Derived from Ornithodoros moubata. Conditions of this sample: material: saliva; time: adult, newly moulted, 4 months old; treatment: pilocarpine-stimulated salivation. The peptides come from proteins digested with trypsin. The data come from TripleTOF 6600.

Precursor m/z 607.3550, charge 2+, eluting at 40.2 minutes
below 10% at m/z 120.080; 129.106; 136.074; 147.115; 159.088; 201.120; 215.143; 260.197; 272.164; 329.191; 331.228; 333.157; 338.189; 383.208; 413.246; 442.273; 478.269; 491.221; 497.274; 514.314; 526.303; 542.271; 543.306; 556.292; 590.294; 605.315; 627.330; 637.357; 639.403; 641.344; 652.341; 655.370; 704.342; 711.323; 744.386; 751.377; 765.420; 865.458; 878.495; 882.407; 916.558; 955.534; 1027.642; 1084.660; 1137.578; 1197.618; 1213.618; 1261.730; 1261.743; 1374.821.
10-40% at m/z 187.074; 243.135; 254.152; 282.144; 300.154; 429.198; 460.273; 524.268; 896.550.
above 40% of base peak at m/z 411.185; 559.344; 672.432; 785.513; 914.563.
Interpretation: EGLELIVEAIK
Estimated confidence: confident
Also possible: n/a
Monoisotopic mass: 1212.6966 Da
Mass error: -0.9 ppm
Explained intensity: 79%
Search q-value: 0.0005
Measured neutral mass: 1212.695 Da
Residues the ladder does not order: none
Fragment ions: 672.432 y6 | 785.513 y7 | 914.563 y8 | 559.344 y5 | 411.185 b4-H2O | 524.268 b5-H2O | 187.074 b2 | 282.144 b3-H2O | 429.198 b4 | 243.135 int(LE) | 896.550 y8-H2O | 460.273 y4 | 300.154 b3 | 260.197 y2 | 331.228 y3 | 637.357 b6-H2O | 272.164 a3 | 147.115 y1 | 1084.660 y10 | 655.370 b6 | 413.246 int(GLEL) | 542.271 b5 | 1027.642 y9 | 514.314 y9(2+) | 215.143 int(LE-CO) | 129.106 y1-H2O | 442.273 y4-H2O | 865.458 b8-H2O